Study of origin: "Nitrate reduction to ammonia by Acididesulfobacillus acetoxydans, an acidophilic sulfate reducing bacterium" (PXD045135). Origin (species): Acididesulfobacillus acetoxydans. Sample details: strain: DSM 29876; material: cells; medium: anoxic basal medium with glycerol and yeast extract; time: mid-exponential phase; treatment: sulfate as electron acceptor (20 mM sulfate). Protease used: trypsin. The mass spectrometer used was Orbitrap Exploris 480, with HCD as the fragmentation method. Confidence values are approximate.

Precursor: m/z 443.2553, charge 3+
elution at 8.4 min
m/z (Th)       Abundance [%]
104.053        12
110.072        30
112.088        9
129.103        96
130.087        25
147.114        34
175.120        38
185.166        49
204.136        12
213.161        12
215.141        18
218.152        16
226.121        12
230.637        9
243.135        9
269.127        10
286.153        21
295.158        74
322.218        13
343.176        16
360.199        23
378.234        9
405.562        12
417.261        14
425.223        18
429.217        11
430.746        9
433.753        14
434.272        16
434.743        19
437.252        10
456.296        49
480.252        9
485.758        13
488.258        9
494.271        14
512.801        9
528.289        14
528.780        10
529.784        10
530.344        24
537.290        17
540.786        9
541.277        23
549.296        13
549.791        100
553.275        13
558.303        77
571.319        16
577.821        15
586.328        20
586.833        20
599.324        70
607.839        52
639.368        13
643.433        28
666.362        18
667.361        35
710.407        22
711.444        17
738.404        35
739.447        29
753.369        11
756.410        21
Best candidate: LVQLREERER (0.99)
Chemical formula: C55H98N20O18
Precursor mass error: +5.5 ppm
Share of listed intensity explained: 41%
Bonds covered: 7 of 9
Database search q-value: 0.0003
From protein: Chromosome partition protein Smc (smc, A0A8S0WHI2)
Measured neutral mass: 1326.744 Da
Order not fixed by the main ion series: L4-E6
Fragment annotation:
112.088	R-NH3 immonium
175.120	y1
185.166	a2
213.161	b2
230.637	y3++
286.153	y2-H2O
295.158	y4++
405.562	y9+++
429.217	y6-NH3++
437.252	parent-H2O+++
485.758	y7-NH3++
494.271	y7++
512.801	b8++
549.296	y8-H2O++
549.791	y8-NH3++
558.303	y8++
599.324	y9-NH3++
607.839	y9++
739.447	b6